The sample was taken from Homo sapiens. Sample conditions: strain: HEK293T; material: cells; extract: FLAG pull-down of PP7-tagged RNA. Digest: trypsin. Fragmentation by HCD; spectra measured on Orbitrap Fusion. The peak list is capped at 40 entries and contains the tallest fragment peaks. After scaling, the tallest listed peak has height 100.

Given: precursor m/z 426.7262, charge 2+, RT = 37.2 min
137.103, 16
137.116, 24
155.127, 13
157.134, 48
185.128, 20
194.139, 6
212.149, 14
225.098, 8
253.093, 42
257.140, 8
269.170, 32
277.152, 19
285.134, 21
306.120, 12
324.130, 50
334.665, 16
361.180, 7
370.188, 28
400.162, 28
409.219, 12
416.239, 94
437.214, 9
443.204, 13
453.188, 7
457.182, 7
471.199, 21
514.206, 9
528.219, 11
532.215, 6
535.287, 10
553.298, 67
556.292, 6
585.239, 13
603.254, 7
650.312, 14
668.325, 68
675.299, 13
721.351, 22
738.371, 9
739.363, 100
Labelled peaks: y1-H2O 137.116 | y1 155.127 | a2 157.134 | b2 185.128 | y2-H2O 194.139 | y2 212.149 | internal-DH-CO 225.098 | internal-DH 253.093 | internal-HF-CO 257.140 | y3 269.170 | y5²⁺ 277.152 | internal-HF 285.134 | internal-ADH 324.130 | y6²⁺ 334.665 | y7-H2O²⁺ 361.180 | y7²⁺ 370.188 | internal-DHF 400.162 | a4 409.219 | y4 416.239 | b4 437.214 | internal-DHFG 457.182 | internal-ADHF 471.199 | y5 553.298 | y6-H2O 650.312 | y6 668.325 | y7-H2O 721.351 | y7 739.363
Candidates, best first:
  LADHFGGK(+8.01) [99%]
Precursor mass error: -0.3 ppm
Intensity explained: 86%
Backbone bonds with an ion: 7 of 7
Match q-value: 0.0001
Precursor neutral mass: 851.438 Da